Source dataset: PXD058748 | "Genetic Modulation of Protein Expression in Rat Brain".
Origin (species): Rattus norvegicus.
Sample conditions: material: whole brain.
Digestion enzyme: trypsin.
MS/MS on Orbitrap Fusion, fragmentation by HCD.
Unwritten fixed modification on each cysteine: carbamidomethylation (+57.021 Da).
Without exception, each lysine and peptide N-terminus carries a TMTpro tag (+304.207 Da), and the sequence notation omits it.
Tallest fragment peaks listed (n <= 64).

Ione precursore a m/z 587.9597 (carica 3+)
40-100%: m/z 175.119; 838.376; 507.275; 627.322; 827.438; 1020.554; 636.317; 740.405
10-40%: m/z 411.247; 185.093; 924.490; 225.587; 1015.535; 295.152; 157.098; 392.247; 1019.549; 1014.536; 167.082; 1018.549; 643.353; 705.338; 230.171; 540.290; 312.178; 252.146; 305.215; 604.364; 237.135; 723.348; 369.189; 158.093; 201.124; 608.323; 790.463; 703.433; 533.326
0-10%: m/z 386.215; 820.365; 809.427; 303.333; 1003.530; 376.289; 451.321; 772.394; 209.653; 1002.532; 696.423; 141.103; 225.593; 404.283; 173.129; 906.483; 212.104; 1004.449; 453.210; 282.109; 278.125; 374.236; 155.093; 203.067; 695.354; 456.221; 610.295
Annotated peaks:
175.119 → y1
312.178 → y2
411.247 → y3
540.290 → y4
627.322 → y5
740.405 → y6
827.438 → y7
924.490 → y8
392.247 → b1
507.275 → b2
636.317 → b3
723.348 → b4
838.376 → b5
158.093 → y1-NH3
295.152 → y2-NH3
610.295 → y5-NH3
809.427 → y7-H2O
906.483 → y8-H2O
705.338 → b4-H2O
820.365 → b5-H2O
1004.449 → b7-H2O
608.323 → a3
695.354 → a4
157.098 → int(PS-CO)
167.082 → int(PS-H2O)
173.129 → int(SL-CO)
185.093 → int(PS)
201.124 → int(SL)
203.067 → int(SD)
237.135 → int(VH)
453.210 → int(SEVH)
305.215 → cleaved tag
Ranking: {"SDESDPSLSEVHR": 0.99}
Mods: only the fixed ones; Elemental formula: C66[13C]7H117N19[15N]2O29; Mass error: +4.0 ppm; Explained intensity: 69%; Backbone bonds with an ion: 12 of 12; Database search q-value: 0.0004